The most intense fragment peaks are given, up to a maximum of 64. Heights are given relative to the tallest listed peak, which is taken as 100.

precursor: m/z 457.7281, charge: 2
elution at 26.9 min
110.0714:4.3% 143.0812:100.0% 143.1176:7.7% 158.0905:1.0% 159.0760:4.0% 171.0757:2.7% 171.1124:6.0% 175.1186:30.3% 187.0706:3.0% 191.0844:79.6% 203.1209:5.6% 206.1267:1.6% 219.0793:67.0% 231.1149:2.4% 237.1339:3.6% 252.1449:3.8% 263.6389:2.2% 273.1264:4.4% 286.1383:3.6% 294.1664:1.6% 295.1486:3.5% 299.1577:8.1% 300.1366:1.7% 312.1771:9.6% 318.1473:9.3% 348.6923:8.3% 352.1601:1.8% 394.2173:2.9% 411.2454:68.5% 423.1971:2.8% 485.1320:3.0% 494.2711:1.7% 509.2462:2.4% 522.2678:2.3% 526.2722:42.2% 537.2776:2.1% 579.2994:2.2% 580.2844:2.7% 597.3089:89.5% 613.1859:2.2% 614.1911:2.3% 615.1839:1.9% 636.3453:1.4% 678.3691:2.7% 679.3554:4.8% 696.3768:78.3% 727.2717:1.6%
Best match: SMVADVHR (0.99)
Molecular formula: C37H63N13O12S
Precursor error: -2.6 ppm
Bonds covered: 6 of 7
Observed mass: 913.442 Da
Peak identities: [(175.12, "y1+"), (312.18, "y2+"), (411.25, "y3+"), (526.27, "y4+"), (263.64, "y4++"), (597.31, "y5+"), (299.16, "y5++"), (696.38, "y6+"), (348.69, "y6++"), (219.08, "b2+"), (318.15, "b3+"), (158.09, "y1-NH3+"), (294.17, "y2-H2O+"), (295.15, "y2-NH3+"), (394.22, "y3-NH3+"), (509.25, "y4-NH3+"), (579.30, "y5-H2O+"), (580.28, "y5-NH3+"), (678.37, "y6-H2O+"), (679.36, "y6-NH3+"), (300.14, "b3-H2O+"), (191.08, "a2+"), (143.12, "int VA-CO"), (159.08, "int AD-CO"), (171.11, "int VA"), (187.07, "int AD"), (203.12, "int MV-CO"), (231.11, "int MV"), (237.13, "int VH"), (286.14, "int VAD"), (352.16, "int DVH"), (423.20, "int ADVH"), (110.07, "imm. H")]

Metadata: Source species: Homo sapiens. Fragmented by HCD.